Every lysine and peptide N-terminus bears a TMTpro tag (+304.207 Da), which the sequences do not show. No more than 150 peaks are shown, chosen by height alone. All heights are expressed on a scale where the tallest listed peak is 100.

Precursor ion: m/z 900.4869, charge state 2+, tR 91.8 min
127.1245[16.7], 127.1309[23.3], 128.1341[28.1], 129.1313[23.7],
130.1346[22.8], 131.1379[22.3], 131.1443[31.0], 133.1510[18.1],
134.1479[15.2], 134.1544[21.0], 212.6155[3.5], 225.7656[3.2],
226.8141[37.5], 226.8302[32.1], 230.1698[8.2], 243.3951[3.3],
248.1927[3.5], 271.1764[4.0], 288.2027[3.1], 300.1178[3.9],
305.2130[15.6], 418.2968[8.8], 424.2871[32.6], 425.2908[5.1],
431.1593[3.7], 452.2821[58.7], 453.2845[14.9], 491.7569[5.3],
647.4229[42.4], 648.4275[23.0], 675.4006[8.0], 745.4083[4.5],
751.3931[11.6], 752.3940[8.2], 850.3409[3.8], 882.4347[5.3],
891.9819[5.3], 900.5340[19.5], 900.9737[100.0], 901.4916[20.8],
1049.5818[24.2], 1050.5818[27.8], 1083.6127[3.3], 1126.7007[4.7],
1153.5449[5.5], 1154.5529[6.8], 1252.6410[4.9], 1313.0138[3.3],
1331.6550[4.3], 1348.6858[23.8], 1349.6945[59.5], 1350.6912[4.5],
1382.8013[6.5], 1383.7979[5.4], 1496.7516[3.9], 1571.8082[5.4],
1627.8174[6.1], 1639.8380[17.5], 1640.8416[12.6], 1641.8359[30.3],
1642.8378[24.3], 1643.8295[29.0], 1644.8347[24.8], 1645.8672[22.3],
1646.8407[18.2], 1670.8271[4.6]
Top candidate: FPSDMVGDFVLLR
P(correct): 0.90
Mods: only the fixed ones
Precursor mass error: -1.1 ppm
Explained intensity: 49%
From protein: Glutamate--tRNA ligase (gltX, Q6MKR6)
Residues: 184-196
Organism: Bdellovibrio bacteriovorus
Observed mass: 1798.959 Da
Peaks accounted for: 288.2027 (y2); 647.4229 (y5); 1049.5818 (y9); 1348.6858 (y12); 452.2821 (b1); 751.3931 (b4); 882.4347 (b5); 1153.5449 (b8); 271.1764 (y2-NH3); 1331.6550 (y12-NH3); 424.2871 (a1); 300.1178 (int PSD); 431.1593 (int PSDM); 305.2130 (whole tag); 127.1245 (reporter ion); 127.1309 (reporter ion); 128.1341 (reporter ion); 129.1313 (reporter ion); 130.1346 (reporter ion); 131.1379 (reporter ion); 131.1443 (reporter ion); 133.1510 (reporter ion); 134.1479 (reporter ion); 134.1544 (reporter ion); 425.2908 (a1 isotope); 453.2845 (b1 isotope); 648.4275 (y5 isotope); 752.3940 (b4 isotope); 1050.5818 (y9 isotope); 1154.5529 (b8 isotope)

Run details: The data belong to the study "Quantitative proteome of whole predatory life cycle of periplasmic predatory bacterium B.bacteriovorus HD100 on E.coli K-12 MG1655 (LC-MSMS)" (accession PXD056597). organism=Bdellovibrio bacteriovorus HD100. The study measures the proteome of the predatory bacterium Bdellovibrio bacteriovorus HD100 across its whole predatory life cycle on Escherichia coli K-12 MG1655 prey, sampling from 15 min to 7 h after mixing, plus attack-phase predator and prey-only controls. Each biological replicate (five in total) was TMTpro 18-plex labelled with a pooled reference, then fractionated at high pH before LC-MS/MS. Conditions of this sample: strain: HD100 and K-12 MG1655; material: cell pellet; genotype: wild type; medium: Ca/HEPES buffer. Enzyme: trypsin. MS instrument: Orbitrap Fusion Lumos.